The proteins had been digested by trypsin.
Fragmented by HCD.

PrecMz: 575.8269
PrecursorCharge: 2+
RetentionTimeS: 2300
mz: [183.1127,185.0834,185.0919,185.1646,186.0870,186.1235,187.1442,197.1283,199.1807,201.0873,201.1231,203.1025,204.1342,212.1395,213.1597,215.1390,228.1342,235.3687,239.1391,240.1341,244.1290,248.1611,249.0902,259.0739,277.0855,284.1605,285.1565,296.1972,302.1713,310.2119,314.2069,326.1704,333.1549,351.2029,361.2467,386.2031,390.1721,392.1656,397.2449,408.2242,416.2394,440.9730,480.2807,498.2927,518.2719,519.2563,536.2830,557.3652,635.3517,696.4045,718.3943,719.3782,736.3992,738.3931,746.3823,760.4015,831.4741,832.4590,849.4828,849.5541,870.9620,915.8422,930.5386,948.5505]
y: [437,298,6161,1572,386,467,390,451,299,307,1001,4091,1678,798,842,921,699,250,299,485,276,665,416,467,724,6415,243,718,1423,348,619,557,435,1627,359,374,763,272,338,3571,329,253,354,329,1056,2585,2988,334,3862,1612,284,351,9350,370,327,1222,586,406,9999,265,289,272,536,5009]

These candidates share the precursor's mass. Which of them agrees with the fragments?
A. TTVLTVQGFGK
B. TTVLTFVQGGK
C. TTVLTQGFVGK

TTVLTVQGFGK, choice A.

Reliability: 0.99
Matched peaks: 849.4828 = y8, 736.3992 = y7, 284.1605 = b3-18, 185.0919 = b2-18, 948.5505 = y9, 203.1025 = b2, 635.3517 = y6, 408.2242 = y4, 536.2830 = y5, 519.2563 = y5-17, 204.1342 = y2, 351.2029 = y3, 185.1646 = int. VL-28, 302.1713 = b3, 201.1231 = int. TV, 215.1390 = int. LT, 213.1597 = int. VL, 296.1972 = int. TVL-18, 228.1342 = int. VQ, 314.2069 = int. TVL, 831.4741 = y8-18, 930.5386 = y9-18, 186.1235 = y2-18, 197.1283 = int. LT-18, 183.1127 = int. TV-18, 333.1549 = int. QGF, 832.4590 = y8-17, 187.1442 = int. LT-28, 186.0870 = int. QG, 386.2031 = int. TVQG, 719.3782 = y7-17, 397.2449 = b4-18, 416.2394 = y8-18^2, 498.2927 = b5-18, 718.3943 = y7-18, 285.1565 = int. VQG